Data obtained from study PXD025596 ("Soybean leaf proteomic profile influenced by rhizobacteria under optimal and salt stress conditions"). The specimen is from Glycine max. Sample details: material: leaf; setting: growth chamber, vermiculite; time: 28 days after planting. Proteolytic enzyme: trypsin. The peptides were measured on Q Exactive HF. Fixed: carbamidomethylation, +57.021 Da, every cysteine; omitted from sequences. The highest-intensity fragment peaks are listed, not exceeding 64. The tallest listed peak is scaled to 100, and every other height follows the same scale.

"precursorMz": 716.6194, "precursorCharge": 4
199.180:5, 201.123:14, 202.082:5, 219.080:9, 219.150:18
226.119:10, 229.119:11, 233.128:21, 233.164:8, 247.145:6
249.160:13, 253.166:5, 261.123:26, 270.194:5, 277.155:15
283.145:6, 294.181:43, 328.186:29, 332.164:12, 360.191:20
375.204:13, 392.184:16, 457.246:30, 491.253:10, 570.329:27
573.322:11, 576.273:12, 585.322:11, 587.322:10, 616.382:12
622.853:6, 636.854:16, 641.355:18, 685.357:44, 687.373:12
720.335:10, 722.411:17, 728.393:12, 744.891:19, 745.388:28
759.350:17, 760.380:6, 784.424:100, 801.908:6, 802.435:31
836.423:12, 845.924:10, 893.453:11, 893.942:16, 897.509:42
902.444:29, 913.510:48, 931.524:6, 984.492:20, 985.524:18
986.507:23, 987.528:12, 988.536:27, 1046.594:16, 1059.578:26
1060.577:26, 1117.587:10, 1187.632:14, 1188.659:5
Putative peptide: LRLEESGKPYVTDNSNYIVDLYFK [99%]
Mods: none
Elemental formula: C131H199N31O41
Calculated monoisotopic mass: 2862.4440 Da
Error: +1.6 ppm
Matched intensity: 64%
Backbone bonds with an ion: 16 of 23
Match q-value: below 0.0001
Precursor neutral mass: 2862.448 Da
Order taken from the database: L1-R2, L3-E5, G7-K8, P9-Y10, S15-N16, F23-K24
Fragment matches: 201.123 is int(VT), 202.082 is int(NS), 229.119 is int(DL), 233.128 is int(PY-CO), 253.166 is b2-NH3, 261.123 is int(PY), 270.194 is b2, 277.155 is y2-NH3, 294.181 is y2, 328.186 is int(IVD), 360.191 is int(PYV), 392.184 is int(DLY), 457.246 is y3, 491.253 is int(YIVD), 570.329 is y4, 587.322 is b10++, 636.854 is b11++, 641.355 is b5, 685.357 is y5, 687.373 is b12++, 728.393 is b6, 744.891 is b13++, 745.388 is b13++ isotope, 784.424 is y6, 801.908 is b14++, 836.423 is b15-H2O++, 845.924 is y14++, 893.453 is b16-H2O++, 893.942 is b16-NH3++, 897.509 is y7, 902.444 is b16++, 913.510 is b8, 1060.577 is y8